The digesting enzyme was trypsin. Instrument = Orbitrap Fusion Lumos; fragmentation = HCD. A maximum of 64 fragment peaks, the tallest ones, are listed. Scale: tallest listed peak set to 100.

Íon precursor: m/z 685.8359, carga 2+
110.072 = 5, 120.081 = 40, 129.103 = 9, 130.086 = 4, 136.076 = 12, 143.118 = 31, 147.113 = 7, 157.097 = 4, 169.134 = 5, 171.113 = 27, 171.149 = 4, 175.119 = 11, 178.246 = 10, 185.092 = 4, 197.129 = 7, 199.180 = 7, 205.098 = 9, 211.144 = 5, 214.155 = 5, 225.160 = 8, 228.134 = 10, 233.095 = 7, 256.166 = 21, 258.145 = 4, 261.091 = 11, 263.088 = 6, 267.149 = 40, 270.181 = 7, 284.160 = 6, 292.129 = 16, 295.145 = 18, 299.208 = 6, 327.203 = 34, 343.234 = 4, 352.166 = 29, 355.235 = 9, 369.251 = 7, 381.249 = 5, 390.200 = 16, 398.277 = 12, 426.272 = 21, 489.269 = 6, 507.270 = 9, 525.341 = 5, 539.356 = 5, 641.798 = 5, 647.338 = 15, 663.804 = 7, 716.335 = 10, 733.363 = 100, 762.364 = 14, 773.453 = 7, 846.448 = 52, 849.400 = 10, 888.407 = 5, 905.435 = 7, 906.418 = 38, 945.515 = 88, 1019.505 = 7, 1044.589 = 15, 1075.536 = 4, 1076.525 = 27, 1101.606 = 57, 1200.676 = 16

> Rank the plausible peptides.
FFGLGSDGTVGAN[+0.9840]K
Match confidence: 95%

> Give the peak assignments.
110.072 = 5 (?), 120.081 = 40 (F immonium), 129.103 = 9 (y1-H2O), 130.086 = 4 (y1-NH3), 136.076 = 12 (?), 143.118 = 31 (?), 147.113 = 7 (y1), 157.097 = 4 (?), 169.134 = 5 (?), 171.113 = 27 (?), 171.149 = 4 (?), 175.119 = 11 (?), 178.246 = 10 (?), 185.092 = 4 (?), 197.129 = 7 (?), 199.180 = 7 (?), 205.098 = 9 (?), 211.144 = 5 (?), 214.155 = 5 (?), 225.160 = 8 (?), 228.134 = 10 (GLG internal), 233.095 = 7 (?), 256.166 = 21 (?), 258.145 = 4 (LGS internal), 261.091 = 11 (?), 263.088 = 6 (?), 267.149 = 40 (a2), 270.181 = 7 (?), 284.160 = 6 (?), 292.129 = 16 (?), 295.145 = 18 (b2), 299.208 = 6 (?), 327.203 = 34 (?), 343.234 = 4 (?), 352.166 = 29 (b3), 355.235 = 9 (?), 369.251 = 7 (?), 381.249 = 5 (?), 390.200 = 16 (y4), 398.277 = 12 (?), 426.272 = 21 (?), 489.269 = 6 (y5), 507.270 = 9 (?), 525.341 = 5 (?), 539.356 = 5 (?), 641.798 = 5 (?), 647.338 = 15 (y7), 663.804 = 7 (?), 716.335 = 10 (?), 733.363 = 100 (?), 762.364 = 14 (y8), 773.453 = 7 (?), 846.448 = 52 (?), 849.400 = 10 (y9), 888.407 = 5 (y10-H2O), 905.435 = 7 (?), 906.418 = 38 (y10), 945.515 = 88 (?), 1019.505 = 7 (y11), 1044.589 = 15 (?), 1075.536 = 4 (?), 1076.525 = 27 (y12), 1101.606 = 57 (?), 1200.676 = 16 (?)

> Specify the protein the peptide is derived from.
Pyruvate:ferredoxin oxidoreductase (Moth_0064, Q2RMD6), residues 419 to 432 (other genes whose proteins hold it: 1).

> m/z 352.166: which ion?
m/z 352.166 is b3: the first 3 residues (FFG), charge 1+.

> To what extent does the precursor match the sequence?
The computed m/z is 685.8330; the error is therefore +4.3 ppm.